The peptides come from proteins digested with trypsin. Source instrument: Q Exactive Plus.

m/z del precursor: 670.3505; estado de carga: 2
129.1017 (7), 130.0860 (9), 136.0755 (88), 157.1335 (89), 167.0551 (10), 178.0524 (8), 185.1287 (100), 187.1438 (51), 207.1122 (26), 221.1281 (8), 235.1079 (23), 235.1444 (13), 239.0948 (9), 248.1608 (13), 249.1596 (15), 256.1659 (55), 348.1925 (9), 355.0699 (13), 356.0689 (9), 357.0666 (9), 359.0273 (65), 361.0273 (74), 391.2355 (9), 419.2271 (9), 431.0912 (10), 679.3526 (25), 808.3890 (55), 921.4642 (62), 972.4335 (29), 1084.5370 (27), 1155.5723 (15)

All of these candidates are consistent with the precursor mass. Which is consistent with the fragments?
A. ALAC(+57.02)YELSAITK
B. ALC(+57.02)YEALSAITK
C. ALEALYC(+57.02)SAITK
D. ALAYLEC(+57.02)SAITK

Chosen: D (ALAYLEC(+57.02)SAITK).

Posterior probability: 0.99
Fragment annotation: y1-H2O 129.1017; y1-NH3 130.0860; immonium Y 136.0755; a2 157.1335; b2 185.1287; int AY-CO 207.1122; int AY 235.1079; y2 248.1608; b3 256.1659; int LAY 348.1925; a4 391.2355; b4 419.2271; y7 808.3890; y8 921.4642; y9 1084.5370; y10 1155.5723